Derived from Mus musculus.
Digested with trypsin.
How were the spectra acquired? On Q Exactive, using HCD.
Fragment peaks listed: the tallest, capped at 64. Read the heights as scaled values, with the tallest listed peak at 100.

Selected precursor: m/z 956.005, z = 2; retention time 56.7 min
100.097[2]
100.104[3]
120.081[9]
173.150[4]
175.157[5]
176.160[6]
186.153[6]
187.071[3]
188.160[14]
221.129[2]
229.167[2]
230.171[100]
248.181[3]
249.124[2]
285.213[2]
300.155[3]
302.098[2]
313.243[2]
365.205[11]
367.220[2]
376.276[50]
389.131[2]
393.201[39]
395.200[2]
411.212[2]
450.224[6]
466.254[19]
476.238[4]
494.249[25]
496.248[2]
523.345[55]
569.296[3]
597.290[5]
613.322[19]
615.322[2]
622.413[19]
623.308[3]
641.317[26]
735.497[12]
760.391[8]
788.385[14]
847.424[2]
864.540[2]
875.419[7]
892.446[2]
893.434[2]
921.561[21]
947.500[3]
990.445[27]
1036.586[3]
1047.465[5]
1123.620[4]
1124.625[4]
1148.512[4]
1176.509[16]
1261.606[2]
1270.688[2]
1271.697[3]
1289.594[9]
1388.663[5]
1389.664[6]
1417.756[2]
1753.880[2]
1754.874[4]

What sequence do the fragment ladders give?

The 2+ precursor ion, m/z 956.005, has neutral mass 1909.995 Da.

In the y series, reading runs from the C-terminus and begins at water plus a proton (19.018):
y1 376.276: +357.258 = K(+229.16)
y2 523.345: +147.069 = F
y3 622.413: +99.068 = V
y4 735.497: +113.084 = L/I
y5 864.540: +129.043 = E
y6 921.561: +57.021 = G
y7 1036.586: +115.025 = D
y8 1123.620: +87.034 = S
y9 1270.688: +147.068 = F
y10 1417.756: +147.068 = F
End of the y ladder to MH+: 493.25 = residues not identified by this step

b series, N-terminal residue first, counted from a proton (1.007):
b1 393.201: +392.194 = M(+31.99) with the terminal +229.16
b2 494.249: +101.048 = T
b3 641.317: +147.068 = F
b4 788.385: +147.068 = F
b5 875.419: +87.034 = S
b6 990.445: +115.026 = D
b7 1047.465: +57.020 = G
b8 1176.509: +129.044 = E
b9 1289.594: +113.085 = L/I
b10 1388.663: +99.069 = V
From the end of the b ladder to the whole peptide (MH+, less water): 504.33 = a gap, perhaps F + K(+229.16)

Assigned peptide [TMT6plex]-M[Dioxidation]TFFSDGELVFK[TMT6plex], theoretical mass 1909.990 Da. The masses do not tell L from I, so that choice is not read from the ladders.

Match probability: 90%
Fragment ions: [(230.171, "intact tag"), (523.345, "y2"), (376.276, "y1"), (393.201, "b1"), (990.445, "b6"), (641.317, "b3"), (494.249, "b2"), (921.561, "y6"), (466.254, "a2"), (622.413, "y3"), (613.322, "a3"), (1176.509, "b8"), (788.385, "b4"), (735.497, "y4"), (365.205, "a1"), (1289.594, "b9"), (120.081, "F immonium"), (760.391, "a4"), (875.419, "b5"), (1389.664, "b10 isotope"), (1388.663, "b10"), (1047.465, "b7"), (1148.512, "a8"), (1124.625, "y8 isotope"), (1123.620, "y8"), (476.238, "b2-H2O"), (623.308, "b3-H2O"), (187.071, "int(GE)"), (300.155, "int(GEL)"), (1036.586, "y7"), (864.540, "y5"), (221.129, "int(TF-CO)"), (1417.756, "y10"), (1270.688, "y9"), (847.424, "a5"), (249.124, "int(TF)"), (1261.606, "a9"), (302.098, "int(DGE)"), (389.131, "int(SDGE)")]